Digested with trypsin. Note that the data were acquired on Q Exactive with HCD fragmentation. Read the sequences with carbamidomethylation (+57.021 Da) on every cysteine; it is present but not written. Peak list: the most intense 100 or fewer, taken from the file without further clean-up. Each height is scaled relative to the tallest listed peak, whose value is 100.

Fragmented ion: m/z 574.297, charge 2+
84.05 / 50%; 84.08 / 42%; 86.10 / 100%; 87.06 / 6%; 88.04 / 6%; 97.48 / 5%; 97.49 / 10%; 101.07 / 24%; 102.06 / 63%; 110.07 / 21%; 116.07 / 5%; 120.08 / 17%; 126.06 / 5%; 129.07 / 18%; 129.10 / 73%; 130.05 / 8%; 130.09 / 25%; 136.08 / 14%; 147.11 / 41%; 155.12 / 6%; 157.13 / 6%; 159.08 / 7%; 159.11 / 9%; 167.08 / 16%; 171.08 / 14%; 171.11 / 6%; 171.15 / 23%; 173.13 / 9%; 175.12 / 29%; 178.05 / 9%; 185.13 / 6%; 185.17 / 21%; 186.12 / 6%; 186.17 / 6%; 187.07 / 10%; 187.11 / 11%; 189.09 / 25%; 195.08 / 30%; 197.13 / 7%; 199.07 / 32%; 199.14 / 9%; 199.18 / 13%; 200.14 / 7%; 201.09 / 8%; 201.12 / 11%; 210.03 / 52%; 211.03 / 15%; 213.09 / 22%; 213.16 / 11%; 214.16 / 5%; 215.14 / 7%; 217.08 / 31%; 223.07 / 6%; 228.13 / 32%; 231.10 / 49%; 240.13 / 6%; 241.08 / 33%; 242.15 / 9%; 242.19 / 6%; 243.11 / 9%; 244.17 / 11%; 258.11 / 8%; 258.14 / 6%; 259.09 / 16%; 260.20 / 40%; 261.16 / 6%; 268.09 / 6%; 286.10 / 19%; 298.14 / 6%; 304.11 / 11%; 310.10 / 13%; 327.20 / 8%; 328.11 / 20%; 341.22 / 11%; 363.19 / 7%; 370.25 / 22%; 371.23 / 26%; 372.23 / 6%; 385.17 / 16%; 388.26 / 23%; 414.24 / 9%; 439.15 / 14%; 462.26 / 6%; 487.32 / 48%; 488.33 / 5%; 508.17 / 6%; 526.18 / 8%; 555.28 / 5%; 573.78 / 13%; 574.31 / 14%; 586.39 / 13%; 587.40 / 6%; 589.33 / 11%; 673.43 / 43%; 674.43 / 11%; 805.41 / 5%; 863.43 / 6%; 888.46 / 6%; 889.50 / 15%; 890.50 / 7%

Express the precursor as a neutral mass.
1146.579 Da, found by subtracting 1.00728 from the m/z and multiplying the difference by 2.

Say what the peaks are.
84.05  immonium E-H2O
84.08  immonium K-NH3
86.10  immonium L/I
101.07  immonium Q
102.06  a(1)
129.10  y(1)-H2O
130.09  y(1)-NH3
147.11  y(1)
231.10  a(2)
241.08  b(2)-H2O
242.19  y(2)-H2O
259.09  b(2)
260.20  y(2)
286.10  internal-SES-H2O
304.11  internal-SES
327.20  internal-VVQ
328.11  b(3)-H2O
341.22  internal-VQL
370.25  y(3)-H2O
371.23  y(3)-NH3
372.23  y(3)-NH3 isotope
388.26  y(3)
414.24  internal-SVVQ
487.32  y(4)
488.33  y(4) isotope
586.39  y(5)
587.40  y(5) isotope
673.43  y(6)
674.43  y(6) isotope
889.50  y(8)
890.50  y(8) isotope

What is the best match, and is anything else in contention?
EESESVVQLK
Probability correct: 0.99

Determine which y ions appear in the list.
y1, y2, y3, y4, y5, y6 and y8.